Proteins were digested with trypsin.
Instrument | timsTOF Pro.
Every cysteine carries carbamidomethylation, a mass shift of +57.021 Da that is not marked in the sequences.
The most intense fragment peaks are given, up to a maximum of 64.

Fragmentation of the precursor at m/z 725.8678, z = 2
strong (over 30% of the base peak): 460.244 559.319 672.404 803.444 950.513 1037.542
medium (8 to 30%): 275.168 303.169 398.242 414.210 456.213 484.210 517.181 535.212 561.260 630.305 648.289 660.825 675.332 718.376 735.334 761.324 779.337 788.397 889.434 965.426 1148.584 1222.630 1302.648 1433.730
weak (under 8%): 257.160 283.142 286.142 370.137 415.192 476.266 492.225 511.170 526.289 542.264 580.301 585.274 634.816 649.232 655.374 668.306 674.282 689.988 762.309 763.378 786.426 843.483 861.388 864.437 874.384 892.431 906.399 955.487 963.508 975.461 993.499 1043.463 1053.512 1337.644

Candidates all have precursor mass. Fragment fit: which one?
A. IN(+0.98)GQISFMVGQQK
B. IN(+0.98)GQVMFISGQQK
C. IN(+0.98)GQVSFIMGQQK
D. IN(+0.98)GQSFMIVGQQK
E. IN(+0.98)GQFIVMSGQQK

Option D, IN(+0.98)GQSFMIVGQQK.

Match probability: 0.99
Assignments: 257.160 [y2-H2O]; 275.168 [y2]; 286.142 [b3]; 398.242 [int. IVGQ]; 460.244 [y4]; 484.210 [b5-NH3]; 559.319 [y5]; 648.289 [b6]; 655.374 [y6-NH3]; 660.825 [y12-NH3²⁺]; 672.404 [y6]; 761.324 [b7-H2O]; 762.309 [b7-NH3]; 779.337 [b7]; 786.426 [y7-NH3]; 803.444 [y7]; 892.431 [b8]; 950.513 [y8]; 1037.542 [y9]; 1148.584 [y10-NH3]; 1222.630 [y11]; 1337.644 [y12]